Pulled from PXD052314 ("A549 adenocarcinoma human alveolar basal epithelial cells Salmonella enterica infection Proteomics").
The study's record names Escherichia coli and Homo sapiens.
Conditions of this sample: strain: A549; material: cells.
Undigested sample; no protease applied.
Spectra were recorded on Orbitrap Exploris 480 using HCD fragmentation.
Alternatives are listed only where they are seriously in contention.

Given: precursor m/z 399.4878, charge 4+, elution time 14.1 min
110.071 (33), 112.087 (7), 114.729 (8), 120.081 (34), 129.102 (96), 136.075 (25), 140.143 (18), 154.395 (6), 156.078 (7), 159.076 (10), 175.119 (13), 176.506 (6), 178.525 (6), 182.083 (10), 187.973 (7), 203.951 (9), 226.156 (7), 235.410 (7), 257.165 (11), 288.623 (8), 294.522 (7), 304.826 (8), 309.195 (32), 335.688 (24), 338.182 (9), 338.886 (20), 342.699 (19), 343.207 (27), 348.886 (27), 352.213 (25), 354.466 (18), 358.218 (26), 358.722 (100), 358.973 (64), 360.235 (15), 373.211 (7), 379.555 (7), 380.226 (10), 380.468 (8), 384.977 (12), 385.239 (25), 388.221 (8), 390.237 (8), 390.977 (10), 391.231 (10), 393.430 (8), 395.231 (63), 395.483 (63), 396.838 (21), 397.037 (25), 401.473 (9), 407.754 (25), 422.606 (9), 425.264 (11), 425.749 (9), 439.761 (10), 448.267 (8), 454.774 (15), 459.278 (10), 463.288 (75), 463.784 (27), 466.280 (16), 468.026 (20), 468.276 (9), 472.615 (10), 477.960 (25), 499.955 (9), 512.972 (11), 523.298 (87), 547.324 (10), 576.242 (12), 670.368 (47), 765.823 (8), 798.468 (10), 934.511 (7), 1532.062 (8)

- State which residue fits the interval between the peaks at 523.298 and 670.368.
  That is a gap of 147.070, so it matches phenylalanine (F) (residue mass 147.068).

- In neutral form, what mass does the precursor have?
  1593.922 Da, which is the difference m/z − 1.00728 multiplied by 4.

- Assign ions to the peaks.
  523.30 y4
463.29 b7++
395.48 precursor-NH3++++ isotope
395.23 precursor-NH3++++
670.37 y5
120.08 imm F
309.20 b7+++
358.22 b8+++
136.08 imm Y
335.69 y5++
342.70 b5++
466.28 y3
454.77 b7-NH3++
798.47 y6
182.08 y1
338.18 y2
448.27 y3-H2O
390.24 b6-H2O++
112.09 imm R-NH3

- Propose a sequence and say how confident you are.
  RERNKIKFGKRY
Probability correct: 99%

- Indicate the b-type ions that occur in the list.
  b5, b7 and b8.

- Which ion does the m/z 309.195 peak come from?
  The signal at m/z 309.195 is annotated b7+++: the first 7 residues (RERNKIK), charge 3+.

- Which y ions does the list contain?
  y1, y2, y3, y4, y5 and y6.